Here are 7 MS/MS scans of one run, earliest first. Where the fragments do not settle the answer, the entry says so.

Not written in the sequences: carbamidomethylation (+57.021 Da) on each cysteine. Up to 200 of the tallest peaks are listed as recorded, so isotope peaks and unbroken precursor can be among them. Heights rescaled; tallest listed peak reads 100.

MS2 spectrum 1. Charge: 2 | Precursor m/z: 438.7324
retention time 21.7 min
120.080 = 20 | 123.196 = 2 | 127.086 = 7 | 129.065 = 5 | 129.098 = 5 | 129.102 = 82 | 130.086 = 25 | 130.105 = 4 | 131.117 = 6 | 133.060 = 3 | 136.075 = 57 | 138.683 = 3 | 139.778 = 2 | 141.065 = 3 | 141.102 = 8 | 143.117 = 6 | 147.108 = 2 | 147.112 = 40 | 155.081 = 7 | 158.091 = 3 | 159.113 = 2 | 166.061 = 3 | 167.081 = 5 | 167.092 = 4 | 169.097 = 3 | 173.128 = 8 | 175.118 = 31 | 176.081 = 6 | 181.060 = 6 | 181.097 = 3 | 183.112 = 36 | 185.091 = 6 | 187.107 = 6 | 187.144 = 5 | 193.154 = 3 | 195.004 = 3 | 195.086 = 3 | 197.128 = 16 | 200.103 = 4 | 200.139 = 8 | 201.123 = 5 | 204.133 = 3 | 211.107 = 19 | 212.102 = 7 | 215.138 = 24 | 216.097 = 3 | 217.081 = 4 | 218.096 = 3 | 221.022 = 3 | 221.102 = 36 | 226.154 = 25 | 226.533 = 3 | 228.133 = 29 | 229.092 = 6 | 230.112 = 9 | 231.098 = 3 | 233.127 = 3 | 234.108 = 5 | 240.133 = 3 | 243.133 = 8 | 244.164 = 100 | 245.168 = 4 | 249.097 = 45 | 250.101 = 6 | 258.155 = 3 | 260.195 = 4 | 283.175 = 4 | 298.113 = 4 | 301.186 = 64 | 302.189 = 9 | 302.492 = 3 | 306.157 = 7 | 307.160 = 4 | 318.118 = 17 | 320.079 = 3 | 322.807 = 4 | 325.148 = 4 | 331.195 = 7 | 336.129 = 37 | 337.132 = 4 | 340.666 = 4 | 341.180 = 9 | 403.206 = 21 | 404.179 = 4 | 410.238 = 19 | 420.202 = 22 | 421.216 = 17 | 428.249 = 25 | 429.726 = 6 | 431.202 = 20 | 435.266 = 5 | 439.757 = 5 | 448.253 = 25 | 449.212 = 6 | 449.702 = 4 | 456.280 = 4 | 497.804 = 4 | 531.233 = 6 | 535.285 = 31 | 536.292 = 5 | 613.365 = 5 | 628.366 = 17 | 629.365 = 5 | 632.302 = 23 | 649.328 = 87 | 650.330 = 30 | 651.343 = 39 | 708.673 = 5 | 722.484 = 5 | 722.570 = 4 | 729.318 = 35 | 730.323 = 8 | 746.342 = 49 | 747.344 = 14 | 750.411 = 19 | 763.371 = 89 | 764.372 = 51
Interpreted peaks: 120.080 immonium F | 129.102 y1-H2O | 130.086 y1-NH3 | 130.105 y1-H2O isotope | 147.112 y1 | 200.139 a2 | 211.107 b2-NH3 | 226.154 y2-H2O | 228.133 b2 | 244.164 y2 | 245.168 y2 isotope | 283.175 y3-H2O | 301.186 y3 | 302.189 y3 isotope | 325.148 b3-NH3 | 429.726 parent-H2O(2+) | 448.253 y4 | 535.285 y5 | 536.292 y5 isotope | 632.302 y6-NH3 | 649.328 y6 | 650.330 y6 isotope | 746.342 y7-NH3 | 747.344 y7-NH3 isotope | 763.371 y7 | 764.372 y7 isotope
Suggested sequence: LNNSFGPK, probability 0.99
PTMs: none
Chemical formula: C39H61N11O12
Bonds covered: 7 of 7
Species: Saccharomyces cerevisiae
Residues the ladder does not order: none

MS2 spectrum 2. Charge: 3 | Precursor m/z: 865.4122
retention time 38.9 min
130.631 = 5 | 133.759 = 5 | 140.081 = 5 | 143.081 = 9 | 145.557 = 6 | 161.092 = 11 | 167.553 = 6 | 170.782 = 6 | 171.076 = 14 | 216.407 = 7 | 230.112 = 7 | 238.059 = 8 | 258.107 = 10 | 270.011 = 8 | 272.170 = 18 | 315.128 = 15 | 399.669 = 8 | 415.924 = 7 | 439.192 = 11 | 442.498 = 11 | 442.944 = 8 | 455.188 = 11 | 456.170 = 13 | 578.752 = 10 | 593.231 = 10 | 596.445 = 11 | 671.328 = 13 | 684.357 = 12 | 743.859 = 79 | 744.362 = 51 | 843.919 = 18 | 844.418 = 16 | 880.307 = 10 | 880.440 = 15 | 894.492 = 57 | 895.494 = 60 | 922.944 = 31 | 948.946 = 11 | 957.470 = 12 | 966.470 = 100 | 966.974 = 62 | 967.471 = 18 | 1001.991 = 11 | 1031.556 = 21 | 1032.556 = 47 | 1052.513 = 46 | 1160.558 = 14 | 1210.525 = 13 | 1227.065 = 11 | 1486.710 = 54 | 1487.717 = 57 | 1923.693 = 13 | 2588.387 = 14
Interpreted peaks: 161.092 a2 | 171.076 b2-H2O | 258.107 b3-H2O | 272.170 y2 | 315.128 b4-H2O | 456.170 internal PEND | 593.231 internal PENDH | 684.357 y5 | 743.859 y12(2+) | 744.362 y12(2+) isotope | 843.919 y14(2+) | 844.418 y14(2+) isotope | 894.492 y7 | 895.494 y7 isotope | 922.944 y16(2+) | 957.470 y17-H2O(2+) | 966.470 y17(2+) | 966.974 y17(2+) isotope | 967.471 y17(2+) 2nd isotope | 1001.991 y18(2+) | 1031.556 y8 | 1052.513 y19(2+) | 1486.710 y12 | 1487.717 y12 isotope
Suggested sequence: STSGSATASSASLPENDHPIFHQPR, probability 0.90
PTMs: none
Chemical formula: C109H168N34O40
Bonds covered: 10 of 24
Species: Saccharomyces cerevisiae
Residues the ladder does not order: S1-A6, S10-A11, S12-L13, P14-D17, P19-I20, F21-Q23, P24-R25

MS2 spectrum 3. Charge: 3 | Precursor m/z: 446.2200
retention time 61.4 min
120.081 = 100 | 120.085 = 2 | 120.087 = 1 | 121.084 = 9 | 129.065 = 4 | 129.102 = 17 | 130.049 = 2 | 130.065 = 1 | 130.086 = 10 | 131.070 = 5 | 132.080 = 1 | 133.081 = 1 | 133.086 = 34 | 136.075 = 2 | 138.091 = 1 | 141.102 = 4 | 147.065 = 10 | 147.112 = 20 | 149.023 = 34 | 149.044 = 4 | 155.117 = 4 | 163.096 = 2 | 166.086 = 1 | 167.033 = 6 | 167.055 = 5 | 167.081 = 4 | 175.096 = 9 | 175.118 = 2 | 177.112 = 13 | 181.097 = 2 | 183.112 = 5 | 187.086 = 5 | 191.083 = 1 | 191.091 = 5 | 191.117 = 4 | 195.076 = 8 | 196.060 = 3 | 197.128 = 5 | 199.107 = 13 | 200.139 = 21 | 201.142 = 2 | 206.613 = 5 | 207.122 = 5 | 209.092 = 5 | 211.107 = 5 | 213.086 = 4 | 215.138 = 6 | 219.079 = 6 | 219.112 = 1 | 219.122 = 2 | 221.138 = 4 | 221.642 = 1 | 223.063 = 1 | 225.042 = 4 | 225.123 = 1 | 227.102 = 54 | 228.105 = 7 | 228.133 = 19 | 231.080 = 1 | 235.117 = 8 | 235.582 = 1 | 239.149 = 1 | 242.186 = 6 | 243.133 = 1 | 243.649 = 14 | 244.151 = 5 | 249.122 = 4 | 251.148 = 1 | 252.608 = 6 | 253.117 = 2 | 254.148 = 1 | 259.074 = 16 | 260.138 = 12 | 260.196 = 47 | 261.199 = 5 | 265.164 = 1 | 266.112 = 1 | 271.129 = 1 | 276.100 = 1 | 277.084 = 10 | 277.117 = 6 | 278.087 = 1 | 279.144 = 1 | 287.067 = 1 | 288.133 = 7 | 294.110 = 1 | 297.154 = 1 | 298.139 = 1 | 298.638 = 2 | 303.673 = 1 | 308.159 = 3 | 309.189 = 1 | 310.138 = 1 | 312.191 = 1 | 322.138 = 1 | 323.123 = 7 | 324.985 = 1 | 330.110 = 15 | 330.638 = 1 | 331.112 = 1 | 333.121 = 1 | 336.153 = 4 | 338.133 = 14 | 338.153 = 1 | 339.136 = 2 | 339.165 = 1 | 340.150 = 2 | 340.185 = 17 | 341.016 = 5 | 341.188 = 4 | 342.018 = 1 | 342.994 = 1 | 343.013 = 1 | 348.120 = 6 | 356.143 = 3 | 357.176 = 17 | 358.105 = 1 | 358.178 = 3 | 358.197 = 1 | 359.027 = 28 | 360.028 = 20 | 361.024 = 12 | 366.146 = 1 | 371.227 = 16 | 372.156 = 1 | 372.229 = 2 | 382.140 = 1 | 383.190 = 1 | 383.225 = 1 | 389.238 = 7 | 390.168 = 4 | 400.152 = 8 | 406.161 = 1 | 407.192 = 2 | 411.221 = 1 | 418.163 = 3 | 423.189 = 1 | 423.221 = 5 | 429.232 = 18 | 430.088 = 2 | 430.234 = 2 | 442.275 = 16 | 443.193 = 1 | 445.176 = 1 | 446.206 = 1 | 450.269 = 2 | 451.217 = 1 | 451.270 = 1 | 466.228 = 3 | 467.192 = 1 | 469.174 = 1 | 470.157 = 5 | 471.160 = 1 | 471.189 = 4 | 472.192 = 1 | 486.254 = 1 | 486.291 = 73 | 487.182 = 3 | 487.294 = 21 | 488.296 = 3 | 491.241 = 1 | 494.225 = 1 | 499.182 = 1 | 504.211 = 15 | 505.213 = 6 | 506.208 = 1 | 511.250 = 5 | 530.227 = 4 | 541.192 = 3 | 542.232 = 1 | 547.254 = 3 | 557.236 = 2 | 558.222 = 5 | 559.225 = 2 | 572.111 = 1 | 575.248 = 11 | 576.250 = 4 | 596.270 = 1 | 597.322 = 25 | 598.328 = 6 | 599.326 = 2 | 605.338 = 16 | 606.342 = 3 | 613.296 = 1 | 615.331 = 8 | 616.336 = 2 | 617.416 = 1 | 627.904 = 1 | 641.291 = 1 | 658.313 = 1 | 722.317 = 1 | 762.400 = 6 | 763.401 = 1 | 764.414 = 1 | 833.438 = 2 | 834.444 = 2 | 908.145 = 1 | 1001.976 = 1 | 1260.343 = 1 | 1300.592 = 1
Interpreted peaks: 120.081 immonium F | 121.084 immonium F isotope | 129.102 y1-H2O | 130.086 y1-NH3 | 147.112 y1 | 191.083 internal M(+15.99)A-CO | 191.117 internal AF-CO | 199.107 internal EP-CO | 200.139 a2 | 201.142 a2 isotope | 209.092 internal EP-H2O | 211.107 b2-NH3 | 215.138 internal LE-CO | 219.079 internal M(+15.99)A | 219.112 internal AF | 225.123 internal LE-H2O | 227.102 internal EP | 228.105 internal EP isotope | 228.133 b2 | 242.186 y2-H2O | 243.133 internal LE | 243.649 y4(2+) | 244.151 y4(2+) isotope | 249.122 internal FE-CO | 259.074 internal EM(+15.99)-H2O | 260.196 y2 | 261.199 y2 isotope | 277.084 internal EM(+15.99) | 277.117 internal FE | 278.087 internal EM(+15.99) isotope | 330.110 internal EM(+15.99)A-H2O | 331.112 internal EM(+15.99)A-H2O isotope | 338.133 internal EPE-H2O | 339.136 internal EPE-H2O isotope | 339.165 b3-H2O | 340.150 b3-NH3 | 340.185 internal PEI | 341.188 internal PEI isotope | 348.120 internal EM(+15.99)A | 356.143 internal EPE | 357.176 b3 | 358.178 b3 isotope | 366.146 internal M(+15.99)AF | 371.227 y3-H2O | 372.156 internal LEM(+15.99)-H2O | 372.229 y3-H2O isotope | 389.238 y3 | 390.168 internal LEM(+15.99) | 486.291 y4 | 487.182 b4-NH3 | 487.294 y4 isotope | 488.296 y4 2nd isotope | 504.211 b4 | 505.213 b4 isotope | 511.250 b5-CH4SO | 547.254 a5 | 557.236 b5-H2O | 558.222 b5-NH3 | 559.225 b5-NH3 isotope | 575.248 b5 | 576.250 b5 isotope | 597.322 y5-H2O | 598.328 y5-H2O isotope | 599.326 y5-H2O 2nd isotope | 615.331 y5 | 616.336 y5 isotope | 658.313 b6-CH4SO | 722.317 b6 | 762.400 y6 | 763.401 y6 isotope | 833.438 y7 | 834.444 y7 isotope
Suggested sequence: NLEM(+15.99)AFEPEIK, probability 0.99
PTMs: oxidation on M4
Chemical formula: C59H93N13O20S
Bonds covered: 9 of 10
Species: Saccharomyces cerevisiae
Residues the ladder does not order: N1-L2

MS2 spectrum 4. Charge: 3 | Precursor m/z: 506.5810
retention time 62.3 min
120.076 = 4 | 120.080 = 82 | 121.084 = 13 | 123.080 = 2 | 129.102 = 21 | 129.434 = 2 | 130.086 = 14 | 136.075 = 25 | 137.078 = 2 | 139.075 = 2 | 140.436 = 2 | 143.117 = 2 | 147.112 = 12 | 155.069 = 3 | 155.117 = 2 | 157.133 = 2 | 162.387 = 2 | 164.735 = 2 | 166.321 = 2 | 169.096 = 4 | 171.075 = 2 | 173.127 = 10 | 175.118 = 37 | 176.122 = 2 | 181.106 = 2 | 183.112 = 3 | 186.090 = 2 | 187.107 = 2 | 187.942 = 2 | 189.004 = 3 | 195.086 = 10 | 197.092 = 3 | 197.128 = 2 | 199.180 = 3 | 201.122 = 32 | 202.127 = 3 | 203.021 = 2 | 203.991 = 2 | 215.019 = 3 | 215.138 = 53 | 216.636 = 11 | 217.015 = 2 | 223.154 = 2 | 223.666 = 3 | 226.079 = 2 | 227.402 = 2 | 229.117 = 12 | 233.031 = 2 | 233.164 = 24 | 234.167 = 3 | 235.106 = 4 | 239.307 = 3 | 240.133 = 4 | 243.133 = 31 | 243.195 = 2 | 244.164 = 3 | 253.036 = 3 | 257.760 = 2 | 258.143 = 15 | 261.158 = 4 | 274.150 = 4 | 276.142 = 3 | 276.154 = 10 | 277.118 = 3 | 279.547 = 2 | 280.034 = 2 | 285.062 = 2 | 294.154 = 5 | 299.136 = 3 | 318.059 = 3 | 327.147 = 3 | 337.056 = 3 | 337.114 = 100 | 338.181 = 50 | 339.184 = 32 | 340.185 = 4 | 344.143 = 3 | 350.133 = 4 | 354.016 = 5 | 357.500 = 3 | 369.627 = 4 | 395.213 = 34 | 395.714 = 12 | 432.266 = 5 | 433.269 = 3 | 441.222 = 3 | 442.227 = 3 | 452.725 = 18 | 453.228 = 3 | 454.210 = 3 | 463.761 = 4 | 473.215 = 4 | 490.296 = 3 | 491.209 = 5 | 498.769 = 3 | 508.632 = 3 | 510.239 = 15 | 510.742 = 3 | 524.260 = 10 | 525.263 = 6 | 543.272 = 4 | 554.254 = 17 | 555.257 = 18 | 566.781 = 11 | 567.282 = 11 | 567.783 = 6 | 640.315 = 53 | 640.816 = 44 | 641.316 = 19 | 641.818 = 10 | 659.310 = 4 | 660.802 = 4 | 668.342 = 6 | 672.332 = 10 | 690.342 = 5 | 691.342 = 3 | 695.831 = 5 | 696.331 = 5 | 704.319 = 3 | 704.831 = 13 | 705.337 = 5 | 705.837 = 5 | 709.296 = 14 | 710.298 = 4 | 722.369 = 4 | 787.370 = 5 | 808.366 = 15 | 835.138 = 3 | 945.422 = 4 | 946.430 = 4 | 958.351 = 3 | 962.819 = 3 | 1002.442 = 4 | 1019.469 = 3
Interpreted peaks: no ion series assigned
Suggested sequence: no confident match

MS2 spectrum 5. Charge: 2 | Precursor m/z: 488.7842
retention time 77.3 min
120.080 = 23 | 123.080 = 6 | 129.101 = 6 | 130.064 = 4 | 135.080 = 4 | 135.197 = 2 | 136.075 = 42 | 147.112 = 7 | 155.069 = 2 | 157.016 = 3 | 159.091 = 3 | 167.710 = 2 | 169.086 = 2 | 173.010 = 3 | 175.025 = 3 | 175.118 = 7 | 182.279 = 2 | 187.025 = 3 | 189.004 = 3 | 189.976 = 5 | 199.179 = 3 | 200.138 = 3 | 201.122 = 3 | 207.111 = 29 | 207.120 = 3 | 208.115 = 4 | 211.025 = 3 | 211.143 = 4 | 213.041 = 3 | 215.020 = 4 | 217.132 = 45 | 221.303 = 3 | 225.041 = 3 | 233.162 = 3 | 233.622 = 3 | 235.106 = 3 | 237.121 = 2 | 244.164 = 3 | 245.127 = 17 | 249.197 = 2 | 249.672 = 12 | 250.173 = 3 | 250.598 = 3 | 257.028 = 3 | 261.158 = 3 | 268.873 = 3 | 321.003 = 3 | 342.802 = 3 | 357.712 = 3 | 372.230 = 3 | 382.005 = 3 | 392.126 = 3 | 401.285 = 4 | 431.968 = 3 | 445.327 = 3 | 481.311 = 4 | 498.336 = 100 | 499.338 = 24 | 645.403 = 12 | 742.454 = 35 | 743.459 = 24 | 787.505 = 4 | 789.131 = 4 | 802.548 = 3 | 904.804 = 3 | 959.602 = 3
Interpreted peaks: 120.080 immonium F | 175.118 y1 | 201.122 b2 | 249.672 y4(2+) | 250.173 y4(2+) isotope | 401.285 y3 | 481.311 y4-NH3 | 498.336 y4 | 499.338 y4 isotope | 645.403 y5
Suggested sequence: SLMFPLLR, probability 0.55

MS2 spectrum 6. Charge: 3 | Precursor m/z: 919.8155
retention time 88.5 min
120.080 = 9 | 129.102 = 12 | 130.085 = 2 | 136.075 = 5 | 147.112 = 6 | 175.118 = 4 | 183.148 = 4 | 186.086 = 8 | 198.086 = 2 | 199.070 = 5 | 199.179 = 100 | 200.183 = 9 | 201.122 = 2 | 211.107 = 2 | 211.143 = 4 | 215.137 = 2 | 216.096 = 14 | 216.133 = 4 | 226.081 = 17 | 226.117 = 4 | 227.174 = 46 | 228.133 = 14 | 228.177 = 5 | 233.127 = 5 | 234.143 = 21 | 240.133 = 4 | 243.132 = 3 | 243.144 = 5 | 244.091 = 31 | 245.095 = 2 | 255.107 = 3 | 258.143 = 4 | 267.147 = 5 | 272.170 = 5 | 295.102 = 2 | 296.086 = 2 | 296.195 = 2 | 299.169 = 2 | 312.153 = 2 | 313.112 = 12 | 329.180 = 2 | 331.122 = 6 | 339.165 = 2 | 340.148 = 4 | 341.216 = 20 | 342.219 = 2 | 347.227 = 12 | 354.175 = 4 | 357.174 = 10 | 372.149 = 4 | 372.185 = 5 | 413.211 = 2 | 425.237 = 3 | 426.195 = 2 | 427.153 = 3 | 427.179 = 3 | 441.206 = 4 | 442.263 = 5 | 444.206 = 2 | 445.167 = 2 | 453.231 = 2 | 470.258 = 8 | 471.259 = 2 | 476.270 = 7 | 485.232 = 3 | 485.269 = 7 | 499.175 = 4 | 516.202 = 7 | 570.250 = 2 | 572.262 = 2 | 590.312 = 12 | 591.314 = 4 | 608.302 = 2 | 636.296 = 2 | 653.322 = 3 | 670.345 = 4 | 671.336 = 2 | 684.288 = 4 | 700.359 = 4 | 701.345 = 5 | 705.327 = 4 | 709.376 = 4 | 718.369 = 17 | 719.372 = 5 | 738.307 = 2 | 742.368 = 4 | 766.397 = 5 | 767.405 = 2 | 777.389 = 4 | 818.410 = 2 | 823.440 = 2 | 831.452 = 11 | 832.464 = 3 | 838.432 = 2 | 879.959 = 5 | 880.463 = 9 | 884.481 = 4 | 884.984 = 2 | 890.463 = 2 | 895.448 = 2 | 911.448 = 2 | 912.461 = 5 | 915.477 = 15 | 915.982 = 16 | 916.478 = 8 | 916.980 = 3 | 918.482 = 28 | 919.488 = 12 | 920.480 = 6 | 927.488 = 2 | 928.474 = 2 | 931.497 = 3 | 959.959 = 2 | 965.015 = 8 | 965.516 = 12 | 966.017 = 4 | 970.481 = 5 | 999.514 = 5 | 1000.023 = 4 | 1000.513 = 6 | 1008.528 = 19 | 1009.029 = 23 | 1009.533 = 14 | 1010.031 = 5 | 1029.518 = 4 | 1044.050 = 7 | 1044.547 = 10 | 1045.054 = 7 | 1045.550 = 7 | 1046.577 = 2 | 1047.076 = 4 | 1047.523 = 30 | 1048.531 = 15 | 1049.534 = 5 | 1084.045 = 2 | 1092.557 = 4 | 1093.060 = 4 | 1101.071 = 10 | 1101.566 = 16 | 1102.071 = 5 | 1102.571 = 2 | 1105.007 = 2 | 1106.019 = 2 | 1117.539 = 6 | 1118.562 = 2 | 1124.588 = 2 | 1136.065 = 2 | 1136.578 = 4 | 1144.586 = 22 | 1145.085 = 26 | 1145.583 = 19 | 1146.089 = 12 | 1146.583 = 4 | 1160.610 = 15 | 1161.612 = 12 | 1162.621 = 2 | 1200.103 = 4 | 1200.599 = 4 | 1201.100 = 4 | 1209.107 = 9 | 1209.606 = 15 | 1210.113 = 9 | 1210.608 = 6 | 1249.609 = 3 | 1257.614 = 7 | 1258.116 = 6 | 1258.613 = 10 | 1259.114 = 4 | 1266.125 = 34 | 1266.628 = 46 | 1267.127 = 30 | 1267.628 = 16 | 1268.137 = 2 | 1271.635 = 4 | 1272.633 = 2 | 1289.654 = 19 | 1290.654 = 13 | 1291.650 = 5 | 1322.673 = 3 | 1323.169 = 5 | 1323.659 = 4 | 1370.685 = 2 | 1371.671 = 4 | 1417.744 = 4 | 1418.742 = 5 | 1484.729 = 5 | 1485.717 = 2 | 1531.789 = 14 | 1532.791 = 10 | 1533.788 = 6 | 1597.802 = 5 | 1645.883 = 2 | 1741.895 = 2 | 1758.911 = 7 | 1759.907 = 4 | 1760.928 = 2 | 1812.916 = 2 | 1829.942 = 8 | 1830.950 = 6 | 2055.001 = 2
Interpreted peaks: 129.102 y1-H2O | 130.085 y1-NH3 | 147.112 y1 | 186.086 internal NA | 199.179 a2 | 200.183 a2 isotope | 201.122 internal SL | 215.137 internal EI-CO | 216.096 internal NE-CO | 216.133 y2-H2O | 226.081 internal NE-H2O | 227.174 b2 | 228.133 internal LN | 228.177 b2 isotope | 234.143 y2 | 240.133 internal KE-H2O | 243.132 internal EI | 243.144 internal NK | 244.091 internal NE | 245.095 internal NE isotope | 258.143 internal KE | 299.169 internal ANI | 313.112 internal NES-H2O | 329.180 internal SLQ | 331.122 internal NES | 339.165 internal LNE-H2O | 341.216 b3 | 342.219 b3 isotope | 347.227 y3 | 354.175 internal NKE-H2O | 357.174 internal LNE | 372.149 internal QNE | 372.185 internal NKE | 413.211 internal ANIN | 442.263 a4 | 444.206 internal LNES | 445.167 internal NESN | 453.231 b4-NH3 | 470.258 b4 | 471.259 b4 isotope | 476.270 y4 | 485.232 internal LQNE | 485.269 internal INKE | 590.312 y5 | 591.314 y5 isotope | 653.322 b6-H2O | 671.336 b6 | 700.359 y6-H2O | 701.345 y6-NH3 | 709.376 y12(2+) | 718.369 y6 | 719.372 y6 isotope | 742.368 b7 | 766.397 y13(2+) | 831.452 y7 | 879.959 y15(2+) | 880.463 y15(2+) isotope | 911.448 b9-NH3 | 915.477 y16(2+) | 915.982 y16(2+) isotope | 916.478 y16(2+) 2nd isotope | 916.980 y16(2+) 3rd isotope | 928.474 b9 | 965.015 y17(2+) | 965.516 y17(2+) isotope | 966.017 y17(2+) 2nd isotope | 1008.528 y18(2+) | 1009.029 y18(2+) isotope | 1009.533 y18(2+) 2nd isotope | 1010.031 y18(2+) 3rd isotope | 1029.518 y9-H2O | 1044.050 y19(2+) | 1044.547 y19(2+) isotope | 1045.054 y19(2+) 2nd isotope | 1045.550 y19(2+) 3rd isotope | 1047.523 y9 | 1048.531 y9 isotope | 1049.534 y9 2nd isotope | 1092.557 y20-NH3(2+) | 1093.060 y20-NH3(2+) isotope | 1101.071 y20(2+) | 1101.566 y20(2+) isotope | 1102.071 y20(2+) 2nd isotope | 1102.571 y20(2+) 3rd isotope | 1136.065 y21-NH3(2+) | 1144.586 y21(2+) | 1145.085 y21(2+) isotope | 1145.583 y21(2+) 2nd isotope | 1146.089 y21(2+) 3rd isotope | 1160.610 y10 | 1161.612 y10 isotope | 1162.621 y10 2nd isotope | 1200.103 y22-H2O(2+) | 1200.599 y22-H2O(2+) isotope | 1201.100 y22-H2O(2+) 2nd isotope | 1209.107 y22(2+) | 1209.606 y22(2+) isotope | 1210.113 y22(2+) 2nd isotope | 1210.608 y22(2+) 3rd isotope | 1257.614 y23-NH3(2+) | 1258.116 y23-NH3(2+) isotope | 1258.613 y23-NH3(2+) 2nd isotope | 1259.114 y23-NH3(2+) 3rd isotope | 1266.125 y23(2+) | 1266.628 y23(2+) isotope | 1267.127 y23(2+) 2nd isotope | 1267.628 y23(2+) 3rd isotope | 1271.635 y11-H2O | 1272.633 y11-H2O isotope | 1289.654 y11 | 1290.654 y11 isotope | 1291.650 y11 2nd isotope | 1322.673 y24(2+) | 1323.169 y24(2+) isotope | 1417.744 y12 | 1418.742 y12 isotope | 1531.789 y13 | 1532.791 y13 isotope | 1533.788 y13 2nd isotope | 1597.802 b15 | 1741.895 y15-NH3 | 1758.911 y15 | 1759.907 y15 isotope | 1812.916 y16-NH3 | 1829.942 y16 | 1830.950 y16 isotope
Suggested sequence: LLNESNASVANINKEIESLQNEISK, probability 0.99
PTMs: none
Chemical formula: C116H197N33O44
Bonds covered: 22 of 24
Species: Saccharomyces cerevisiae
Residues the ladder does not order: N11-I12, E17-S18

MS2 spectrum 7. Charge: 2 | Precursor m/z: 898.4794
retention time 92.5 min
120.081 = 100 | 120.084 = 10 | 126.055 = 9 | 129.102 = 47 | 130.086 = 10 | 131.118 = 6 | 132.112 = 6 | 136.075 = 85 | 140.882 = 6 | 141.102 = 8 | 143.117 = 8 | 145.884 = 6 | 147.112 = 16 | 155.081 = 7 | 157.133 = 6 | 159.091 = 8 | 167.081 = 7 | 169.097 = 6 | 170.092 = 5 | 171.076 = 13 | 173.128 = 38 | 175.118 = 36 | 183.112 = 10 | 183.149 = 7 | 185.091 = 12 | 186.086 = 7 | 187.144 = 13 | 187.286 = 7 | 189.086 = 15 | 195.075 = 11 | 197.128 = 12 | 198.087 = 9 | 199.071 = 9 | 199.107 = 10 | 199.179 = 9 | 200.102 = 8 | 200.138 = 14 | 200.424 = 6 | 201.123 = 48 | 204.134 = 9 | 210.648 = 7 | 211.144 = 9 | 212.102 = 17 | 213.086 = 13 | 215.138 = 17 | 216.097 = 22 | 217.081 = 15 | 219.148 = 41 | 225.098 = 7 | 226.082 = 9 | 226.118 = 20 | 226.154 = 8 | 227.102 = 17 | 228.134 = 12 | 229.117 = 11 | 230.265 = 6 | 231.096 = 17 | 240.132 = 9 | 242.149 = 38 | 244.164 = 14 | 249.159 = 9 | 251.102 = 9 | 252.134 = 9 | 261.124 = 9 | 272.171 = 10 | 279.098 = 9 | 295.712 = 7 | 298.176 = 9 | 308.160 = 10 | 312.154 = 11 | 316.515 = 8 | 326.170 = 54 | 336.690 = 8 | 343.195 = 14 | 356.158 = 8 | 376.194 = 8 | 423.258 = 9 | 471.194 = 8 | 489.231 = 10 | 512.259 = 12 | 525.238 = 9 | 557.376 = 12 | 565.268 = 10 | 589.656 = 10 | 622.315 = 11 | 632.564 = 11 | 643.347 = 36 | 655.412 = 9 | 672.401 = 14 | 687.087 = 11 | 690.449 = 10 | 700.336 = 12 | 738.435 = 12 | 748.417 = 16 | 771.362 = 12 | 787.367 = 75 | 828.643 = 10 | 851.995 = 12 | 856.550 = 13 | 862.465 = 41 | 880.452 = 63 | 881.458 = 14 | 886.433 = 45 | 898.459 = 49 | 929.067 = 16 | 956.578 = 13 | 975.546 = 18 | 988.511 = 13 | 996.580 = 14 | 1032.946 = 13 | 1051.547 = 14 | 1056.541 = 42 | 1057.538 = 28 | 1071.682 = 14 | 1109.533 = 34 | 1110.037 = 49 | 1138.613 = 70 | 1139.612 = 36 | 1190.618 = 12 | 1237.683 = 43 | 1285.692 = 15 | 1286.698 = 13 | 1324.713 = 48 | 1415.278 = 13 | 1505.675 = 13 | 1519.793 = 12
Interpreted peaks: 129.102 y1-H2O | 130.086 y1-NH3 | 136.075 immonium Y | 147.112 y1 | 213.086 b2-H2O | 231.096 b2 | 326.170 b3-H2O | 343.195 internal TIQ | 423.258 y3 | 489.231 internal PLDY | 748.417 y6 | 862.465 y7 | 975.546 y8 | 1138.613 y9 | 1139.612 y9 isotope | 1237.683 y10 | 1324.713 y11
Suggested sequence: ETIQSVYINPLDYLK, probability 0.99
PTMs: none
Chemical formula: C83H130N18O26
Bonds covered: 9 of 14
Species: Saccharomyces cerevisiae
Residues the ladder does not order: E1-T2, I3-Q4, P10-D12, Y13-L14

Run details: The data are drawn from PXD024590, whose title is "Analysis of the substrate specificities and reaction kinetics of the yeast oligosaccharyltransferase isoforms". Sample: Saccharomyces cerevisiae. The study compares the two isoforms of the yeast oligosaccharyltransferase complex, containing either Ost3p or Ost6p, purified from engineered strains that express only one isoform. Mass spectrometry of the purified complexes measured glycosylation site occupancy (after EndoH treatment) and site-specific glycan profiles on the complex glycoproteins Stt3p, Wbp1p and Ost1p. Kinetic assays with synthetic peptides and lipid-linked oligosaccharides were done separately by UPLC. Immunopurified OST complexes (Ost4-1D4 tag) digested by FASP with trypsin; for site occupancy, peptides deglycosylated with EndoH; C18 ZipTip desalting; nanoLC C18 on Q Exactive, HCD data-dependent MS/MS (400–2000 m/z for occupancy, 800–2000 m/z for glycoprofiling). Sample details: strain: BY4742 derivative; material: purified oligosaccharyltransferase complex; genotype: OST3 complex only (ost6 deletion, OST3 overexpression, OST4-1D4 tag); extract: tryptic peptides, EndoH deglycosylated. Digestion of the proteins employed trypsin. How were the spectra acquired? On Q Exactive, using HCD.